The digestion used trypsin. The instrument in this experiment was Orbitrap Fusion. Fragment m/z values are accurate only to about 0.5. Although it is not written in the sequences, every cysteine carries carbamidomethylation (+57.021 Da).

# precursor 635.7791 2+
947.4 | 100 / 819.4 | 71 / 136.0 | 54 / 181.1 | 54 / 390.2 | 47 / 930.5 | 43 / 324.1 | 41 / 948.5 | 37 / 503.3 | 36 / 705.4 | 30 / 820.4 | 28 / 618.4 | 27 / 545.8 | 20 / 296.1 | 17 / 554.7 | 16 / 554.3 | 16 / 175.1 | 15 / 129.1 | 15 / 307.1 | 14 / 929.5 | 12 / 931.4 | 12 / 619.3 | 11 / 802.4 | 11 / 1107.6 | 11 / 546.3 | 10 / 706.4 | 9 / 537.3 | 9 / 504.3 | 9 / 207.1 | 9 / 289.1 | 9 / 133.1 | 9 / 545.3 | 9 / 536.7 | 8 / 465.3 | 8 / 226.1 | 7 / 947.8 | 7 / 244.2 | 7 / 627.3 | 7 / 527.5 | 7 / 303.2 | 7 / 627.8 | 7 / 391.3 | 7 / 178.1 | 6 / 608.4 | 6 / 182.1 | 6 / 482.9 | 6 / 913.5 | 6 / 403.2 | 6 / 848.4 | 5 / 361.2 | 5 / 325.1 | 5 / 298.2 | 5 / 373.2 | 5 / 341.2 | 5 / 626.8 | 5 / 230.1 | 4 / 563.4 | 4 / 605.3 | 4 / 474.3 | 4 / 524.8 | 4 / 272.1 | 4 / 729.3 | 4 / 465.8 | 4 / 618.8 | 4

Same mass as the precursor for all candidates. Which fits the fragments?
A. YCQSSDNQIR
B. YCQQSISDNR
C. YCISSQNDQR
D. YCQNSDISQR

Answer: D

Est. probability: 99%
Annotated peaks: y8 (947.4), y7 (819.4), y3 (390.2), b2 (324.1), y4 (503.3), y6 (705.4), y7 M+1 (820.4), y5 (618.4), a2 (296.1), y9^2 (554.3), y1 (175.1), b2-NH3 (307.1), y8-H2O (929.5), y7-NH3 (802.4), y9 (1107.6), y6 M+1 (706.4), y4 M+1 (504.3), y9-H2O^2 (545.3), y8-H2O^2 (465.3), y2 (303.2), y3 M+1 (391.3), y3-NH3 (373.2), precursor-H2O^2 (626.8), y8^2 (474.3)